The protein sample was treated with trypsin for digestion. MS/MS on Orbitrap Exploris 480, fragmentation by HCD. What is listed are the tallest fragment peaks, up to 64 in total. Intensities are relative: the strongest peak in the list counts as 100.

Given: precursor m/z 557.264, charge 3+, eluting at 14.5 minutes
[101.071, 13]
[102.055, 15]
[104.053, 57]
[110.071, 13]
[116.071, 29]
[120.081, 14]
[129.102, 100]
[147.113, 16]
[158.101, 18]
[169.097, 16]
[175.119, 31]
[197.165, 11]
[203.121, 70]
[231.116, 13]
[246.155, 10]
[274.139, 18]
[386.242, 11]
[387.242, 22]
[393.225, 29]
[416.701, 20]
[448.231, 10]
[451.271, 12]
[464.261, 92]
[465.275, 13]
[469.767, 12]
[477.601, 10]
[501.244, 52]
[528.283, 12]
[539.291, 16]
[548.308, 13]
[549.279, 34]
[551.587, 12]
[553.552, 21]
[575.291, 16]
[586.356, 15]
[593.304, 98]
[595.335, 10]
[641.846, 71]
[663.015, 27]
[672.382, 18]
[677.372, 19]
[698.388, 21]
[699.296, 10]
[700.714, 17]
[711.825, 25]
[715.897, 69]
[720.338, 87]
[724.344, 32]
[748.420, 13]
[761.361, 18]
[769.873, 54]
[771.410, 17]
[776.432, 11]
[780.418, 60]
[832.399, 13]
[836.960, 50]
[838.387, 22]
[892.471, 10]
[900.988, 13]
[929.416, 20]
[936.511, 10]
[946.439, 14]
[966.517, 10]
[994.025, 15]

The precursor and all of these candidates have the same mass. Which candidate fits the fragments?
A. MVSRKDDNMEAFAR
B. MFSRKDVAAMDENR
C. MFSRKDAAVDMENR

Choice A (MVSRKDDNMEAFAR). Compare the matched b and y ions: 13 for A, 2 for B and 2 for C.

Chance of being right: 99%
Marked peaks:
- y5, 593.304
- y4, 464.261
- y12^2+, 720.338
- a2, 203.121
- imm(M), 104.053
- y13^2+, 769.873
- y6, 724.344
- y1, 175.119
- y3, 393.225
- y12-NH3^2+, 711.825
- y7, 838.387
- b7^2+, 416.701
- b8-NH3, 929.416
- y13-NH3^2+, 761.361
- y5-H2O, 575.291
- imm(E), 102.055
- b8, 946.439
- imm(F), 120.081
- b7, 832.399
- b2, 231.116
- precursor-NH3^3+, 551.587
- y2, 246.155